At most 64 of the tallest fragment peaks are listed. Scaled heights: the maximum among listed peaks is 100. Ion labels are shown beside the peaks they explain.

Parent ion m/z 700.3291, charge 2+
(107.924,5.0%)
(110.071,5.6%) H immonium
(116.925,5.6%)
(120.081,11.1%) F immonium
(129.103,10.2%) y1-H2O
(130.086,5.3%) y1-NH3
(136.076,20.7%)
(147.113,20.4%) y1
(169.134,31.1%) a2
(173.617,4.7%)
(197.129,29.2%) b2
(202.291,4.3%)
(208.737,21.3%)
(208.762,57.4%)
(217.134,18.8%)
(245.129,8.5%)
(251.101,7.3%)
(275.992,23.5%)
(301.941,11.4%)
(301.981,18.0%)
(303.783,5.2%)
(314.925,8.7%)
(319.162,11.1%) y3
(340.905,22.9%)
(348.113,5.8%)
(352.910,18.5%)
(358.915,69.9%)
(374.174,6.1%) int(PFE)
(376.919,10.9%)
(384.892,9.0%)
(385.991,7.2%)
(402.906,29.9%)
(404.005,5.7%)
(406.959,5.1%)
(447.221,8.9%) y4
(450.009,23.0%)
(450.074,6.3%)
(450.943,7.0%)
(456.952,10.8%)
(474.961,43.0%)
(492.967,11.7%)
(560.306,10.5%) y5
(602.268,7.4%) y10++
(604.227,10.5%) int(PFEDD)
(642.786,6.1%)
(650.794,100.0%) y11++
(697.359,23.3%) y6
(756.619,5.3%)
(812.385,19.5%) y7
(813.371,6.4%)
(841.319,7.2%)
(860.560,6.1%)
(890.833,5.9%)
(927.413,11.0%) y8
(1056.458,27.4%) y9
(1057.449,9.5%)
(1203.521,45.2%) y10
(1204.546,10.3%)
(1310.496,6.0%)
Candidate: VPFEDDHLQGDK [secure, 99%]
Mods: none
Precursor error: +1.5 ppm
Cleavages seen: 10 of 11
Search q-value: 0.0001
Neutral mass: 1398.644 Da
Residues whose order the peaks leave open: G10-D11

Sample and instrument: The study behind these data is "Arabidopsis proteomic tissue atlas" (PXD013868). The sample originates from Arabidopsis thaliana. Recorded for this sample: strain: Columbia-0; genotype: wild type. Digest: trypsin. Fragment spectra were generated by HCD and measured on Q Exactive HF.